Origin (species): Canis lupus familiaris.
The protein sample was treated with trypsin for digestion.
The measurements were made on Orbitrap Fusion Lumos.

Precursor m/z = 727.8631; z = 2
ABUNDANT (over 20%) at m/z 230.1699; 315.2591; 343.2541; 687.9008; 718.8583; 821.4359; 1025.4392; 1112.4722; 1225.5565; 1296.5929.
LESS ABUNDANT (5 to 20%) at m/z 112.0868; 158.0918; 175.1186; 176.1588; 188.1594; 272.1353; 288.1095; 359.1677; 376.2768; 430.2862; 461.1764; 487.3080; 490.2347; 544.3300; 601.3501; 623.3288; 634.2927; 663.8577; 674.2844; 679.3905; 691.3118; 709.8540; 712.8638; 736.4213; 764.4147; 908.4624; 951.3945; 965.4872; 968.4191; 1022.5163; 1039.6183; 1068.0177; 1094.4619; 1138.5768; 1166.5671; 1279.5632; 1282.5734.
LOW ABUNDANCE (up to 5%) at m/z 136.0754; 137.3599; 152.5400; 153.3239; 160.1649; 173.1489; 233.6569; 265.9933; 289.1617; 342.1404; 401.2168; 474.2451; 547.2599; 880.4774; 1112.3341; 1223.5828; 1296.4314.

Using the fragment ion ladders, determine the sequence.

From precursor m/z 727.8631 and charge 2+, the neutral mass comes to 1453.712 Da.

For the y series, read from the C-terminus and start from water plus a proton (19.018):
y1 175.1186: +156.1008 = R
y 289.1617: +114.0431 = perhaps N, or G + G
y 490.2347: +201.0730 = maybe N + S; order not shown
y 547.2599: +57.0252 = G
y 634.2927: +87.0328 = S
y 691.3118: +57.0191 = G
y 968.4191: +277.1073 = maybe N + Y; order not shown
y 1025.4392: +57.0201 = G
y 1112.4722: +87.0330 = S
Going from the last y ion to the whole peptide (MH+): 342.25 = L/I with the terminal +229.16

b ladder, starting at 1.007 for a proton, read from the N-terminus:
b1 343.2541: +342.2468 = L/I with the terminal +229.16
b2 430.2862: +87.0321 = S
b3 487.3080: +57.0218 = G
b4 544.3300: +57.0220 = G
b5 601.3501: +57.0201 = G
b6 764.4147: +163.0646 = Y
b7 821.4359: +57.0212 = G
b8 908.4624: +87.0265 = S
b9 965.4872: +57.0248 = G
b10 1022.5163: +57.0291 = G
b12 1166.5671: +144.0508 = maybe G + S; order not shown
b13 1223.5828: +57.0157 = G
The gap from the last b ion to the whole peptide (MH+, less water) is 213.13, which corresponds to maybe G + R, or N + V; order not shown

Given the precursor mass, the b ion at 1223.5828 and the y ion at 175.1186 break bonds that are 57.02 apart: G

Partial sequence: [TMT6plex]-LSGGGYGSGG(144.0508 Da)GGR. L is written for L/I.

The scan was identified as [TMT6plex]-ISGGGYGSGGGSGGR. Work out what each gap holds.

GS accounts for the 144.0508 gap (calc. 144.053).
Calculated mass 1453.711 Da; observed 1453.712 Da.

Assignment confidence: almost certain
Peak annotations: 112.09 -> immonium R-NH3, 136.08 -> immonium Y, 158.09 -> y1-NH3, 175.12 -> y1, 230.17 -> cleaved tag, 272.14 -> y3-NH3, 289.16 -> y3, 315.26 -> a1, 343.25 -> b1, 359.17 -> y4-NH3, 430.29 -> b2, 487.31 -> b3, 490.23 -> y6, 544.33 -> b4, 547.26 -> y7, 601.35 -> b5, 634.29 -> y8, 674.28 -> y9-NH3, 691.31 -> y9, 718.86 -> prec-H2O 2+, 736.42 -> a6, 764.41 -> b6, 821.44 -> b7, 880.48 -> a8, 908.46 -> b8, 951.39 -> y12-NH3, 965.49 -> b9, 968.42 -> y12, 1022.52 -> b10, 1025.44 -> y13, 1094.46 -> y14-H2O, 1112.47 -> y14, 1138.58 -> a12, 1166.57 -> b12, 1223.58 -> b13